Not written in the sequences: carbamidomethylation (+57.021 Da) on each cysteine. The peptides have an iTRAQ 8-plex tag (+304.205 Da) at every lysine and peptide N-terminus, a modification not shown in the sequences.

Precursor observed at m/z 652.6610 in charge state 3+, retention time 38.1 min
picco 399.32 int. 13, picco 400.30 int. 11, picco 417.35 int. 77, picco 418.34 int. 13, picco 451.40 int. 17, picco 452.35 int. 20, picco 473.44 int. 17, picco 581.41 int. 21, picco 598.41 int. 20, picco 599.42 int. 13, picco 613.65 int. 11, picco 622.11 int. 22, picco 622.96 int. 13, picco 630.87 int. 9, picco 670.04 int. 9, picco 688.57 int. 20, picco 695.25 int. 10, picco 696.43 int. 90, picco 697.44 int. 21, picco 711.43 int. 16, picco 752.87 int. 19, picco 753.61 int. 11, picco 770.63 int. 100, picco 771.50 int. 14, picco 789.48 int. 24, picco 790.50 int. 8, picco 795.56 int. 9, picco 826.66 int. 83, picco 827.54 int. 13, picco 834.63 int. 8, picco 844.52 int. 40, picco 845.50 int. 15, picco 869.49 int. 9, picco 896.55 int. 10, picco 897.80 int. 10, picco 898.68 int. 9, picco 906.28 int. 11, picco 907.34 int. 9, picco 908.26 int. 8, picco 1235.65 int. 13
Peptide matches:
#1 FEDVSERGSLDQNR (confidence 99%)
PTMs: only the fixed ones; Monoisotopic mass: 1954.9651 Da; Error: -2.0 ppm; Matched intensity: 54%; Backbone bonds with an ion: 8 of 13; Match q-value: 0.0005; Source protein: Glutathione synthetase (Gss, P46413)
Peak annotations:
y3 +QNR: 417.35
y7: 789.48
y8++ +R: 473.44
y11++ +VSE: 630.87
y12++ +D: 688.57
y13++ +E: 752.87
b1 +F: 452.35
b3 +ED: 696.43
b4 +V: 795.56
b11++: 770.63
b12++ +Q: 834.63
y3-H2O: 399.32
b2 or y10++: 581.41
y3 13C: 418.34
b3 13C: 697.44
y7 13C: 790.50

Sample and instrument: organism=Rattus rattus. Sample details: material: INS-1E insulinoma cells; strain: INS-1E. Protease: trypsin. Spectra from LTQ Orbitrap Velos, fragmentation method CID. Fragments were measured at unit resolution, so match them within 0.5 m/z.